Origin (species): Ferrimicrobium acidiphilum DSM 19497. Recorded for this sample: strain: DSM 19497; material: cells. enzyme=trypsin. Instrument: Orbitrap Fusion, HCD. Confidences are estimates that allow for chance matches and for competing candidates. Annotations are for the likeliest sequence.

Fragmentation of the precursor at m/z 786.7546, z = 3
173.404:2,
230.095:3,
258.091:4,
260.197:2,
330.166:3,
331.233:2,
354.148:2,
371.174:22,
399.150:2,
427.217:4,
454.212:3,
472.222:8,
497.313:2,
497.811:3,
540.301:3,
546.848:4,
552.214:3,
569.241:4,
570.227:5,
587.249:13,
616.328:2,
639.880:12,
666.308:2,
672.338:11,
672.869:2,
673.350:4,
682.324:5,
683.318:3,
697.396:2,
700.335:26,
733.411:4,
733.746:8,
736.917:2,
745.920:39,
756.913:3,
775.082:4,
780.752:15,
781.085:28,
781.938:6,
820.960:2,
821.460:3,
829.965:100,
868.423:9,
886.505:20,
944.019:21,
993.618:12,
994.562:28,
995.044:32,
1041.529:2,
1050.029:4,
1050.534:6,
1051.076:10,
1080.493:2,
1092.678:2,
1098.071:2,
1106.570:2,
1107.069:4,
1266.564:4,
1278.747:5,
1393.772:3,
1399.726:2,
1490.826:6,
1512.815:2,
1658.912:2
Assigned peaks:
  260.197 y2 +IK
  331.233 y3 +A
  993.618 y9
  497.313 y9^2+
  1092.678 y10 +V
  546.848 y10^2+
  1278.747 y12 +GQ[+0.9840]
  639.880 y12^2+
  1393.772 y13 +N[+0.9840]
  697.396 y13^2+
  1490.826 y14 +P
  745.920 y14^2+
  1658.912 y16 +PA
  829.965 y16^2+
  886.505 y17^2+ +L
  944.019 y18^2+ +D
  1051.076 y20^2+ +LT
  733.411 y21^3+ +P
  258.091 b2 +C[+57.0215]P
  371.174 b3 +L
  472.222 b4 +T
  587.249 b5 +D
  700.335 b6 +L
  868.423 b8 +PA
  1080.493 b10 +PN[+0.9840]
  1266.564 b12 +GQ[+0.9840]
  1050.029 b20^2+
  1106.570 b21^2+ +I
  454.212 b4-H2O
  569.241 b5-H2O
  682.324 b6-H2O
  230.095 a2
  672.338 a6
  780.752 precursor-H2O^3+
  781.085 precursor-NH3^3+
  330.166 int(LTD)
  399.150 int(PN[+0.9840]GQ[+0.9840])
  427.217 int(PLTD)
  540.301 int(PLTDL)
  733.746 y21^3+ isotope
  1050.534 b20^2+ isotope
  1107.069 b21^2+ isotope
Best candidate: C[+57.0215]PLTDLPAPN[+0.9840]GQ[+0.9840]VPQRPALAIK
Certainty: 98%
Other contenders: nothing close
PTMs: carbamidomethylation on C1, deamidation on N10 and deamidation on Q12; Molecular formula: C104H172N28O32S; Calculated mass: 2357.2413 Da; Precursor mass error: +0.3 ppm; Share of listed intensity explained: 79%; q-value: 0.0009; From protein: Putative lipoprotein YerB (yerB, A0A0D8FX20)